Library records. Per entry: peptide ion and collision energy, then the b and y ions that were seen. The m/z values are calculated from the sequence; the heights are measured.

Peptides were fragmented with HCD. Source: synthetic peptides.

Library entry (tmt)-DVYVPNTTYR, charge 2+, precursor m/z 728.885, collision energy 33
175.1190: 280 (y1);
338.1823: 50 (y2);
345.1971: 480 (b1);
439.2299: 40 (y3);
444.2656: 330 (b2);
540.2776: 20 (y4);
607.3289: 629 (b3);
706.3973: 999 (b4);
751.3734: 559 (y6);
850.4418: 200 (y7);
917.4930: 80 (b6);
1013.5051: 380 (y8);
1018.5406: 50 (b7);
1112.5735: 500 (y9);
1119.5884: 30 (b8)

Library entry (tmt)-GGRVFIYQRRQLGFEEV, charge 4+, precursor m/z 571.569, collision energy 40
118.0863: 999 (y1);
250.6608: 888 (b3²⁺);
287.1917: 111 (b1);
300.1950: 67 (b4²⁺);
344.2131: 222 (b2);
373.7292: 111 (b5²⁺);
430.2712: 222 (b6²⁺);
436.2576: 44 (b9³⁺);
488.2913: 266 (b10³⁺);
500.3142: 111 (b3);
511.8029: 111 (b7²⁺);
530.9775: 89 (b11³⁺);
568.6722: 89 (b12³⁺);
575.8322: 200 (b8²⁺);
587.6793: 178 (b13³⁺);
636.7021: 155 (b14³⁺);
653.8827: 89 (b9²⁺);
679.7163: 422 (b15³⁺);
712.8677: 89 (y11²⁺);
722.7305: 67 (b16³⁺);
769.4097: 400 (y12²⁺);
842.9439: 266 (y13²⁺);
892.4781: 155 (y14²⁺)

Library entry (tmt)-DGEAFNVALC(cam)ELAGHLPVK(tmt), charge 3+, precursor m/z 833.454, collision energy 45
286.7021: 10 (y3²⁺);
345.1971: 120 (b1);
376.2757: 639 (y1);
402.2186: 50 (b2);
475.3441: 170 (y2);
531.2612: 410 (b3);
572.3969: 999 (y3);
602.2983: 679 (b4);
685.4810: 150 (y4);
749.3668: 450 (b5);
863.4097: 979 (b6);
879.5613: 20 (y6);
950.5984: 10 (y7);
962.4781: 270 (b7);
1033.5151: 250 (b8);
1146.5992: 60 (b9);
1306.6299: 10 (b10);
1435.6725: 20 (b11)

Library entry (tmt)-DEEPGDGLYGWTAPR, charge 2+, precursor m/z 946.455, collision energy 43
175.1190: 300 (y1);
272.1717: 430 (y2);
343.2088: 190 (y3);
345.1971: 999 (b1);
444.2565: 130 (y4);
474.2397: 839 (b2);
603.2823: 829 (b3);
630.3358: 70 (y5);
687.3573: 120 (y6);
700.3351: 60 (b4);
757.3566: 60 (b5);
850.4206: 90 (y7);
872.3835: 380 (b6);
929.4050: 440 (b7);
1020.5261: 769 (y9);
1042.4890: 210 (b8);
1135.5531: 40 (y10);
1192.5746: 50 (y11);
1205.5524: 60 (b9);
1262.5739: 80 (b10);
1289.6273: 300 (y12);
1418.6699: 40 (y13);
1547.7125: 50 (y14)

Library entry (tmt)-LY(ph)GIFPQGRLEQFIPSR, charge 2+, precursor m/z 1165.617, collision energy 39
175.1190: 430 (y1);
262.1510: 70 (y2);
343.2543: 470 (b1);
359.2037: 999 (y3);
472.2878: 200 (y4);
586.2839: 160 (b2);
601.8356: 10 (y10²⁺);
619.3562: 120 (y5);
643.3054: 270 (b3);
671.3495: 40 (b9²⁺);
714.3913: 190 (y12²⁺);
727.8915: 20 (b10²⁺);
747.4148: 270 (y6);
756.3895: 390 (b4);
787.9255: 100 (y13²⁺);
792.4128: 50 (b11²⁺);
844.4676: 40 (y14²⁺);
856.4421: 90 (b12²⁺);
872.9783: 90 (y15²⁺);
876.4574: 150 (y7);
903.4579: 410 (b5);
929.9764: 120 (b13²⁺);
986.5184: 100 (b14²⁺);
989.5414: 90 (y8);
994.4931: 20 (y16²⁺);
1000.5106: 20 (b6);
1078.5608: 30 (b16²⁺);
1128.5692: 50 (b7);
1202.6641: 30 (y10);
1341.6918: 20 (b9);
1427.7754: 50 (y12)

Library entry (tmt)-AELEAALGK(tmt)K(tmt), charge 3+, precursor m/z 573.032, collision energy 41
301.2073: 539 (b1);
367.2704: 80 (y2²⁺);
376.2757: 589 (y1);
395.7812: 240 (y3²⁺);
430.2499: 999 (b2);
452.3232: 260 (y4²⁺);
487.8418: 230 (y5²⁺);
523.3604: 360 (y6²⁺);
543.3340: 440 (b3);
587.8817: 210 (y7²⁺);
644.4236: 320 (y8²⁺);
671.4108: 160 (b9²⁺);
672.3766: 919 (b4);
708.9449: 280 (y9²⁺);
733.5336: 80 (y2);
743.4137: 709 (b5);
790.5551: 549 (y3);
814.4508: 809 (b6);
903.6392: 240 (y4);
927.5349: 300 (b7);
974.6763: 240 (y5);
984.5563: 110 (b8);
1045.7134: 270 (y6);
1174.7560: 140 (y7)

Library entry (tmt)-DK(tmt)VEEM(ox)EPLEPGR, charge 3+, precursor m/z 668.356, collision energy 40
175.1190: 320 (y1);
232.1404: 20 (y2);
329.1932: 999 (y3);
334.6899: 20 (y6²⁺);
345.1971: 200 (b1);
351.7312: 100 (b2²⁺);
401.2654: 90 (b3²⁺);
458.2358: 50 (y4);
465.7867: 250 (b4²⁺);
530.3080: 340 (b5²⁺);
571.3198: 60 (y5);
603.8257: 40 (b6²⁺);
668.3726: 470 (y6);
702.4550: 30 (b2);
716.8734: 20 (b8²⁺);
773.4153: 40 (b9²⁺);
797.4152: 60 (y7);
801.5234: 20 (b3);
837.9366: 10 (b10²⁺);
930.5660: 30 (b4);
1059.6086: 30 (b5)

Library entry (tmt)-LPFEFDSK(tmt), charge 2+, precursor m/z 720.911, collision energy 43
343.2543: 759 (b1);
376.2757: 290 (y1);
440.3070: 80 (b2);
463.3078: 999 (y2);
578.3347: 220 (y3);
587.3754: 60 (b3);
716.4180: 70 (b4);
725.4031: 230 (y4);
854.4457: 120 (y5);
863.4865: 10 (b5);
978.5134: 30 (b6);
1001.5141: 80 (y6);
1098.5669: 180 (y7)

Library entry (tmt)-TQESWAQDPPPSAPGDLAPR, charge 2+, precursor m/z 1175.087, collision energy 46
175.1190: 290 (y1);
272.1717: 320 (y2);
331.2179: 500 (b1);
343.2088: 140 (y3);
456.2929: 999 (y4);
459.2765: 440 (b2);
571.3198: 40 (y5);
588.3190: 609 (b3);
675.3511: 579 (b4);
725.3940: 140 (y7);
796.4312: 90 (y8);
861.4304: 170 (b5);
932.4675: 90 (b6);
980.5160: 100 (y10);
1060.5261: 60 (b7);
1077.5687: 70 (y11);
1174.6215: 430 (y12)

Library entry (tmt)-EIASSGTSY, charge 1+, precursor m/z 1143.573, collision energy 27
269.1132: 10 (y2);
359.2128: 509 (b1);
472.2969: 799 (b2);
514.2144: 20 (y5);
543.3340: 999 (b3);
601.2464: 30 (y6);
630.3660: 739 (b4);
672.2835: 40 (y7);
717.3980: 559 (b5);
774.4195: 450 (b6);
785.3676: 90 (y8);
875.4672: 839 (b7);
962.4992: 639 (b8)

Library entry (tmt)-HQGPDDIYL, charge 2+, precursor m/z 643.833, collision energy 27
295.1652: 220 (y2);
367.2291: 40 (b1);
382.6981: 30 (b5²⁺);
440.2115: 999 (b6²⁺);
495.2877: 40 (b2);
496.7536: 879 (b7²⁺);
552.3091: 20 (b3);
578.2852: 310 (b8²⁺);
764.3889: 20 (b5);
879.4158: 120 (b6);
992.4999: 190 (b7);
1155.5632: 10 (b8)

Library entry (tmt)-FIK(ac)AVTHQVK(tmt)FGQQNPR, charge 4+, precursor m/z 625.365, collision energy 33
175.1190: 40 (y1);
272.1717: 70 (y2);
330.7177: 310 (b3²⁺);
366.2363: 120 (b4²⁺);
377.2386: 40 (b1);
386.2146: 30 (y3);
466.2943: 190 (b6²⁺);
490.3227: 80 (b2);
514.2732: 40 (y4);
523.2933: 420 (y11³⁺);
534.8238: 170 (b7²⁺);
551.6799: 140 (b10³⁺);
556.9759: 210 (y12³⁺);
589.9987: 40 (y13³⁺);
598.8531: 290 (b8²⁺);
600.7028: 100 (b11³⁺);
602.3434: 410 (y8²⁺);
613.6777: 50 (y14³⁺);
619.7099: 110 (b12³⁺);
642.3318: 40 (y5);
648.3873: 100 (b9²⁺);
651.8776: 729 (y9²⁺);
660.4282: 270 (b3);
662.3961: 50 (b13³⁺);
699.3533: 120 (y6);
705.0823: 90 (b14³⁺);
708.0743: 60 (y16³⁺);
715.9069: 999 (y10²⁺);
731.4653: 529 (b4);
743.0966: 90 (b15³⁺);
784.4364: 719 (y11²⁺);
830.5338: 270 (b5);
834.9602: 569 (y12²⁺);
846.4217: 110 (y7);
884.4944: 190 (y13²⁺);
920.0130: 120 (y14²⁺);
931.5814: 220 (b6)